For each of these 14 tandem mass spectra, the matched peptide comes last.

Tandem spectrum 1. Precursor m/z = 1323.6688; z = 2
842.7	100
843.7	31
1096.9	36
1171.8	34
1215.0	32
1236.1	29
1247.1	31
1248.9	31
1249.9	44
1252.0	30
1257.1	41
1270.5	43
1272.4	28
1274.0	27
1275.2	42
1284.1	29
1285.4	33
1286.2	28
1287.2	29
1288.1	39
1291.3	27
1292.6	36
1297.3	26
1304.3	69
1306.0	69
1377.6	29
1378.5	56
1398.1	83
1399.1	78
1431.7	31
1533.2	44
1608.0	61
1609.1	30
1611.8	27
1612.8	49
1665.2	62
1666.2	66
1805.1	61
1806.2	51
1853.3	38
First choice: VWDFVFGMGPLPESEIPVETLQR (confidence 90%)
Modified residues: none | Bonds covered: 6 of 22
Marked peaks: 842.7 -> y7, 843.7 -> y7 13C, 1171.8 -> y10, 1249.9 -> b11, 1284.1 -> y11-NH3, 1398.1 -> y12, 1399.1 -> y12 13C, 1608.0 -> y14, 1609.1 -> y14 13C, 1665.2 -> y15, 1666.2 -> y15 13C, 1805.1 -> b16, 1806.2 -> b16 13C, 1853.3 -> y17

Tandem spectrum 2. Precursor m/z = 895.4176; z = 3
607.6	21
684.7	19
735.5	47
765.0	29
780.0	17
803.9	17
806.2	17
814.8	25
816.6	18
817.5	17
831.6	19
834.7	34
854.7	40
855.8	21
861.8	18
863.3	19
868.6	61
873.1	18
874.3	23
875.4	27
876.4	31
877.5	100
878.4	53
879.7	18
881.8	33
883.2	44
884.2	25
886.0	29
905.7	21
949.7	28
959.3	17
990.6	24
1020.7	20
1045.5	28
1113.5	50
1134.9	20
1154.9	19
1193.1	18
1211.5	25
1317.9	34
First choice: FFDGYGFDPSALSM(ox)LDAVQM(ox)TLAR (confidence 90%)
Modified residues: oxidation on M14 and oxidation on M20 | Bonds covered: 6 of 23
Marked peaks: 607.6 -> y5, 684.7 -> y12++, 735.5 -> y6, 816.6 -> y7-H2O or b7-H2O, 834.7 -> y7 or b7, 868.6 -> y16++, 881.8 -> b16-H2O++, 905.7 -> y8, 949.7 -> b8, 1020.7 -> y9, 1154.9 -> b21-H2O++, 1211.5 -> b22-H2O++, 1317.9 -> b12

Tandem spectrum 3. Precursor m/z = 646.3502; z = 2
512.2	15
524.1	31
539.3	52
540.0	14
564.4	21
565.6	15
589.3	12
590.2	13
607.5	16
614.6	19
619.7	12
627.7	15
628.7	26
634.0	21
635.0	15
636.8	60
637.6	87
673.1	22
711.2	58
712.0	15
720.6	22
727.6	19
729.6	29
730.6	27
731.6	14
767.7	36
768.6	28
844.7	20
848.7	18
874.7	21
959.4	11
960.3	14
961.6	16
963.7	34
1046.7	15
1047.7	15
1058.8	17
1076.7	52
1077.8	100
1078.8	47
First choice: TLNDQIM(ox)LLSK (confidence 99%)
Modified residues: oxidation on M7 | Bonds covered: 6 of 10
Marked peaks: 539.3 -> y9++, 607.5 -> y5, 637.6 -> precursor-H2O++, 720.6 -> y6, 848.7 -> y7, 963.7 -> y8, 1058.8 -> b9, 1077.8 -> y9, 1078.8 -> y9 13C

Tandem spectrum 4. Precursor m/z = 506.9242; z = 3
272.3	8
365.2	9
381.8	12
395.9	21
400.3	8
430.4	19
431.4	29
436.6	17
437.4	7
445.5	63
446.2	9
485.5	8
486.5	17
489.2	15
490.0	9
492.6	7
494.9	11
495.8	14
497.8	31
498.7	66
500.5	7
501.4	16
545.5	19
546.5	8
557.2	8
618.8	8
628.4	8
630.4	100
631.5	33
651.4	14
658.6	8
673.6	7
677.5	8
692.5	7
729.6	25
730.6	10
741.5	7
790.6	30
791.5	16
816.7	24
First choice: DAENSIVLSWTQR (confidence 90%)
Modified residues: none | Bonds covered: 4 of 12 | Taxon: Selaginella moellendorffii
Marked peaks: 365.2 -> b7++, 395.9 -> y6++, 430.4 -> b4, 445.5 -> y7++, 501.4 -> precursor-H2O+++, 545.5 -> y9++, 630.4 -> b6, 631.5 -> b6 13C, 677.5 -> y5, 729.6 -> b7, 730.6 -> b7 13C, 790.6 -> y6, 791.5 -> y6 13C

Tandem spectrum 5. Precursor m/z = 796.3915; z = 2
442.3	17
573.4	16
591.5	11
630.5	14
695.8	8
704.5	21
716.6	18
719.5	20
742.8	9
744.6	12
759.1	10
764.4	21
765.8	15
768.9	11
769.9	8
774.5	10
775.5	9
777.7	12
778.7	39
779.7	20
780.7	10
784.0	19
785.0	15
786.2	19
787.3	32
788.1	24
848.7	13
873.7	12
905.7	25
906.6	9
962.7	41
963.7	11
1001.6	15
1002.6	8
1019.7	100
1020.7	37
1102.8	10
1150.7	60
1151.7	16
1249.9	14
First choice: AISAVMGGGEQTDSIR (confidence 99%)
Modified residues: none | Bonds covered: 10 of 15
Marked peaks: 573.4 -> b6, 591.5 -> y5, 630.5 -> b7, 704.5 -> y14++, 716.6 -> a9, 719.5 -> y6, 744.6 -> b9, 787.3 -> precursor-H2O++, 848.7 -> y7, 873.7 -> b10, 905.7 -> y8, 906.6 -> y8 13C, 962.7 -> y9, 963.7 -> y9 13C, 1001.6 -> b11, 1002.6 -> b11 13C, 1019.7 -> y10, 1020.7 -> y10 13C, 1102.8 -> b12, 1150.7 -> y11, 1151.7 -> y11 13C, 1249.9 -> y12

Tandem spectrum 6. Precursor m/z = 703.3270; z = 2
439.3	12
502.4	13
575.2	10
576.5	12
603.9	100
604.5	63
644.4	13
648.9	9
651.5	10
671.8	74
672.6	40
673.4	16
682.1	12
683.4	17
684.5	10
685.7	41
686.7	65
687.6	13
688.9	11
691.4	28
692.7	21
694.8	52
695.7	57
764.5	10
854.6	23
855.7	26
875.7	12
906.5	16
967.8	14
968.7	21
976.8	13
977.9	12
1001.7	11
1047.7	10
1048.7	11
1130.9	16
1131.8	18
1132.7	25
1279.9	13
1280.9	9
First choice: M(ox)QYLYDESGKR (confidence 90%)
Modified residues: oxidation on M1 | Bonds covered: 5 of 10
Marked peaks: 439.3 -> b3, 576.5 -> y5, 691.4 -> y6, 694.8 -> precursor-H2O++, 854.6 -> y7, 967.8 -> y8, 1130.9 -> y9

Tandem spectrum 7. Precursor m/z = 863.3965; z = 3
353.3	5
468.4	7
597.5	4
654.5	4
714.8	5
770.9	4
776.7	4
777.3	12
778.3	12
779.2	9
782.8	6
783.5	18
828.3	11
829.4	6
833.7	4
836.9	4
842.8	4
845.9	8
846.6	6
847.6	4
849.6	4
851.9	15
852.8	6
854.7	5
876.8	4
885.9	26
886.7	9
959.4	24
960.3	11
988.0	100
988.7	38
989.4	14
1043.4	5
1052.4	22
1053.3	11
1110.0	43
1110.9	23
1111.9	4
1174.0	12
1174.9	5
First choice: ELQDEGFDVQTAGYGLMSTYHAR (confidence 90%)
Modified residues: none | Bonds covered: 7 of 22
Marked peaks: 353.3 -> b3-H2O, 777.3 -> b14++, 782.8 -> y21+++, 828.3 -> y15++, 885.9 -> y16++, 959.4 -> y17++, 988.0 -> y18++, 1052.4 -> y19++

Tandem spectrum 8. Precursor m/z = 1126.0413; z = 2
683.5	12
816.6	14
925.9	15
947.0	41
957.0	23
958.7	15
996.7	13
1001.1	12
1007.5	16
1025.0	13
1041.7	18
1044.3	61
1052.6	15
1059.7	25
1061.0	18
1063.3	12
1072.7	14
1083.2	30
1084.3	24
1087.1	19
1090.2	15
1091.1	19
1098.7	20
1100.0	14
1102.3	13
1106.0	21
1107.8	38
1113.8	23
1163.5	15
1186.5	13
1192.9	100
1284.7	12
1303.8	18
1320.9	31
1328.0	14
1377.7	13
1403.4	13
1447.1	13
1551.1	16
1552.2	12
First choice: DQDQTLTEQPVASSSGAELFK (confidence 90%)
Modified residues: none | Bonds covered: 5 of 20
Marked peaks: 683.5 -> b6-H2O, 947.0 -> y18++, 996.7 -> y10, 1041.7 -> b9-H2O, 1059.7 -> b9, 1192.9 -> y12, 1320.9 -> y13, 1551.1 -> y15, 1552.2 -> y15 13C

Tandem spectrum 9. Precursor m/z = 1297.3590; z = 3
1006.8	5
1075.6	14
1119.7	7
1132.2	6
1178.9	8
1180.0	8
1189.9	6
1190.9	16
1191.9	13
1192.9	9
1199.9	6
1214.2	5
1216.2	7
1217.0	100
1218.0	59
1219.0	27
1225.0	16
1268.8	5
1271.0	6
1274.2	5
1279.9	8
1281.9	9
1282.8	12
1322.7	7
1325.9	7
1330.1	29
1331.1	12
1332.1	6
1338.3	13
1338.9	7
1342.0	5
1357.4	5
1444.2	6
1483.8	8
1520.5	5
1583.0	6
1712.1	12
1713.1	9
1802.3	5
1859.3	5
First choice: TEVTPFSGVM(ox)IFEQEPVQILDALLPLYLNSQLLR (confidence 90%)
Modified residues: oxidation on M10 | Bonds covered: 10 of 33
Marked peaks: 1006.8 -> y8, 1119.7 -> y9, 1178.9 -> b11, 1199.9 -> y10-NH3, 1217.0 -> y10, 1218.0 -> y10 13C, 1225.0 -> b22++, 1325.9 -> b12, 1330.1 -> y11, 1331.1 -> y11 13C, 1583.0 -> b14, 1712.1 -> b15, 1713.1 -> b15 13C, 1802.3 -> b32++

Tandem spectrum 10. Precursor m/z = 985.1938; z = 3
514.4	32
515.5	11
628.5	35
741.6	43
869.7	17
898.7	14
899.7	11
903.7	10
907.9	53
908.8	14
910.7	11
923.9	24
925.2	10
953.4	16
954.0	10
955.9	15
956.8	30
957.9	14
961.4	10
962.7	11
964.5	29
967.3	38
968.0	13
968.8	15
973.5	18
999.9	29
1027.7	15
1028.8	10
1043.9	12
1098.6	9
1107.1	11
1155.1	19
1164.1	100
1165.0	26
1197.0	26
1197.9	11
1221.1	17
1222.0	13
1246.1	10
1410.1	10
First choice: QPLTGAVTTDLVNVEQFLASQINPELR (confidence 90%)
Modified residues: none | Bonds covered: 8 of 26
Marked peaks: 514.4 -> y4, 515.5 -> y4 13C, 628.5 -> y5, 741.6 -> y6, 869.7 -> y7 or b9, 898.7 -> b17-H2O++, 907.9 -> b17++, 956.8 -> y8, 957.9 -> y8 13C, 999.9 -> b19++, 1027.7 -> y9, 1028.8 -> y9 13C, 1107.1 -> b21++, 1155.1 -> b22-H2O++, 1164.1 -> b22++, 1197.0 -> b12, 1197.9 -> b12 13C, 1410.1 -> b14

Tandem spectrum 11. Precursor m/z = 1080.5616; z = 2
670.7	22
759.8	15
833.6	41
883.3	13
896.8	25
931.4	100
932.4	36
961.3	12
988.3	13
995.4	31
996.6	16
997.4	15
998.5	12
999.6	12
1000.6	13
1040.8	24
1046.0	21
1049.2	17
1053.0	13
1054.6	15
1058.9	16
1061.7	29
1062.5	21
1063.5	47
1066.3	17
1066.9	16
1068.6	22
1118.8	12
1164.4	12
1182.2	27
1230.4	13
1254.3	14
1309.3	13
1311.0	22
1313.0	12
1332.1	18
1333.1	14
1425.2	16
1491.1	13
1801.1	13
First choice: YTDDLELEDAVHTAILTLK (confidence 90%)
Modified residues: none | Bonds covered: 5 of 18 | Taxon: Selaginella moellendorffii
Marked peaks: 759.8 -> y7, 833.6 -> y15++, 896.8 -> y8, 1066.9 -> y10, 1311.0 -> y12

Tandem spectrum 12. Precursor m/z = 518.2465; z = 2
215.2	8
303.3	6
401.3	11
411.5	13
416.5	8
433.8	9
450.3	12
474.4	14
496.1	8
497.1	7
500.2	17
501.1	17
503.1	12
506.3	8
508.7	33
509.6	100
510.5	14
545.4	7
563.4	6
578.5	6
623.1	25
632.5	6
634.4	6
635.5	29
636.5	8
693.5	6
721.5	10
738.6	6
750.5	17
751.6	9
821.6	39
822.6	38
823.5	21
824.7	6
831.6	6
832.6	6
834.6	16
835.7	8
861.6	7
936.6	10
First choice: VDADGQFQR (confidence 99%)
Modified residues: none | Bonds covered: 8 of 8
Marked peaks: 215.2 -> b2, 303.3 -> y2, 401.3 -> b4, 411.5 -> y7++, 450.3 -> y3, 509.6 -> precursor-H2O++, 578.5 -> y4, 635.5 -> y5, 636.5 -> y5 13C, 750.5 -> y6, 751.6 -> y6 13C, 821.6 -> y7, 861.6 -> b8, 936.6 -> y8

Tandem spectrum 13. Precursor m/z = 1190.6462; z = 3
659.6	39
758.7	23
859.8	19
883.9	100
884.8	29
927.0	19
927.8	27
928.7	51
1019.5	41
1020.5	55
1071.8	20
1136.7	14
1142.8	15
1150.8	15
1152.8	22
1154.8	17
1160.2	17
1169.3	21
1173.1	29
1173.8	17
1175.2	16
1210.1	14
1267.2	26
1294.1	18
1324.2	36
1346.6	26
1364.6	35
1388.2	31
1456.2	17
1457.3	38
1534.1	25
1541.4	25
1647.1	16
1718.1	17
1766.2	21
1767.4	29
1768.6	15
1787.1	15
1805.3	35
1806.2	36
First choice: VLTASSSAYSANPNAVLASPPALTGTSIGLVSVVQAR (confidence 90%)
Modified residues: none | Bonds covered: 10 of 36
Marked peaks: 659.6 -> y6, 758.7 -> y7, 859.8 -> b18++, 883.9 -> y18++, 928.7 -> y9, 1019.5 -> y21++, 1142.8 -> b24++, 1152.8 -> b12, 1210.1 -> y25++, 1388.2 -> y14, 1534.1 -> b16, 1647.1 -> b17, 1718.1 -> b18, 1766.2 -> y18, 1787.1 -> b19-H2O, 1805.3 -> b19, 1806.2 -> b19 13C

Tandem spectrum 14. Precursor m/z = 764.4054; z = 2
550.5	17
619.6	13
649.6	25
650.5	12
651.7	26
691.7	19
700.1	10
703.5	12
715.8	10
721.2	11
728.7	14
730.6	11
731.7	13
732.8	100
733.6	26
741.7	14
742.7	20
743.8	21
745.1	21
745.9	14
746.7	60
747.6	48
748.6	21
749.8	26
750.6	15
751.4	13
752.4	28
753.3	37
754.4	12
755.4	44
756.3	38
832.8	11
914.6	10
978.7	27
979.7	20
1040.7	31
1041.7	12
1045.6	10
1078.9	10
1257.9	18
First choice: LISHVFAM(ox)EHVTK (confidence 85%)
Modified residues: oxidation on M8 | Bonds covered: 2 of 12
Marked peaks: 550.5 -> b5, 651.7 -> y11++, 755.4 -> precursor-H2O++, 978.7 -> y8, 979.7 -> y8 13C

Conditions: The material is from Selaginella moellendorffii. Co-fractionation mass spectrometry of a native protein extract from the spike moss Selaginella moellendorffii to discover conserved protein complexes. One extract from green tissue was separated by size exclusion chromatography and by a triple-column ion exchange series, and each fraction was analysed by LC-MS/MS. Protein cleavage by trypsin. Mass spectrometer: Orbitrap Fusion Lumos. Fragment tolerance: 0.5 m/z.